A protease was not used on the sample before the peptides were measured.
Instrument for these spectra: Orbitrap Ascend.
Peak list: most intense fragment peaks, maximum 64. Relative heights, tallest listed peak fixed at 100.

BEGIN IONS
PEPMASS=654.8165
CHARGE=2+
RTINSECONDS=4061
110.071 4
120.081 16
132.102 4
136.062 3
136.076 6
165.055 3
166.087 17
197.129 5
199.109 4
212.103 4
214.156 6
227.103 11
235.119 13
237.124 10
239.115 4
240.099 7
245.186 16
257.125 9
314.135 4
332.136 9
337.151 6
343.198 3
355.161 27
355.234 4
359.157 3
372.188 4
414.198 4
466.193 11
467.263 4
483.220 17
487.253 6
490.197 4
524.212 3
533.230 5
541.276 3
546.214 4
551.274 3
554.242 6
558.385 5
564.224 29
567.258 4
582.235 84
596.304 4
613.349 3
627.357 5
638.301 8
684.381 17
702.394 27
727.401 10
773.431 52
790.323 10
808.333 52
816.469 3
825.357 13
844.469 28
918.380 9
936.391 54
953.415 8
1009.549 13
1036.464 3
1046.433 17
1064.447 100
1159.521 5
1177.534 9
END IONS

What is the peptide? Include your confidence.
HPDTMPEQQLL
Confidence in the match: confident
Alternatives: none

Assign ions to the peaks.
imm H = 110.071, y1 = 132.102, int(PE-CO) = 199.109, int(PE) = 227.103, b2 = 235.119, y2 = 245.186, int(QQ) = 257.125, int(PDT) = 314.135, b3-H2O = 332.136, int(PEQ-H2O) = 337.151, int(PEQ) = 355.161, y3-H2O = 355.234, int(PEQQ) = 483.220, b9-NH3++ = 524.212, a5 = 554.242, b5-H2O = 564.224, b5 = 582.235, int(PEQQL) = 596.304, y6 = 727.401, b7-H2O = 790.323, b7 = 808.333, b8-H2O = 918.380, b8 = 936.391, b9-H2O = 1046.433, b9 = 1064.447, b10-H2O = 1159.521, b10 = 1177.534

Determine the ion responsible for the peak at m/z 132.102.
m/z 132.102 = y1; the last residue (L), charge 1+.